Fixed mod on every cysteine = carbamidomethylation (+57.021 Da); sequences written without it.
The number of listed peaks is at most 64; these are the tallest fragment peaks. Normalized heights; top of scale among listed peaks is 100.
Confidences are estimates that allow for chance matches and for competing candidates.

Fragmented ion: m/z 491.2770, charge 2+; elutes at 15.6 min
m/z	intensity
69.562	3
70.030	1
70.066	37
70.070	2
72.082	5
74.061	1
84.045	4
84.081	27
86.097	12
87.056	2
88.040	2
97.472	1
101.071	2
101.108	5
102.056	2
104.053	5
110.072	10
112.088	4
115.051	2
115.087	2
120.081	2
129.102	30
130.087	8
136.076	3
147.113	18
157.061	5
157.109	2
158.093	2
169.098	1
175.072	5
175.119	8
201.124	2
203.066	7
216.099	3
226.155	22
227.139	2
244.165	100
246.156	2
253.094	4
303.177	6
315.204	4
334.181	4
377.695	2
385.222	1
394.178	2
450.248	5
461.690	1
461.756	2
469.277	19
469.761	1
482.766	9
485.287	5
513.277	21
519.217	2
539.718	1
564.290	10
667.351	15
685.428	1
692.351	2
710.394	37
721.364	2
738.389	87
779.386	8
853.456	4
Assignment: RLNEPGAPK 98%
Elemental formula: C42H72N14O13; Calculated mass: 980.5403 Da; Precursor mass error: -0.9 ppm; Explained intensity: 78%; Bonds covered: 4 of 8; Neutral mass: 980.539 Da
Ions assigned: imm(P) at 70.066, imm(E-H2O) at 84.045, imm(K-NH3) at 84.081, imm(L/I) at 86.097, imm(N) at 87.056, imm(K) at 101.108, imm(E) at 102.056, imm(R-NH3) at 112.088, y1-H2O at 129.102, y1-NH3 at 130.087, y1 at 147.113, int AP at 169.098, y2-H2O at 226.155, y2-NH3 at 227.139, y2 at 244.165, y3 at 315.204, b6++ at 334.181, y5 at 469.277, precursor-NH3++ at 482.766, b4 at 513.277, b6 at 667.351, a7 at 710.394, b7-NH3 at 721.364, b7 at 738.389

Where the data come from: The material is from Methylocystis hydrogenophila. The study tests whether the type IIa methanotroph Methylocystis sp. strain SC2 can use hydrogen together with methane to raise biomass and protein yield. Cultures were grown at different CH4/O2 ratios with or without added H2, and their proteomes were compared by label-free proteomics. The proteins had been digested by trypsin. The mass spectrometer was Q Exactive.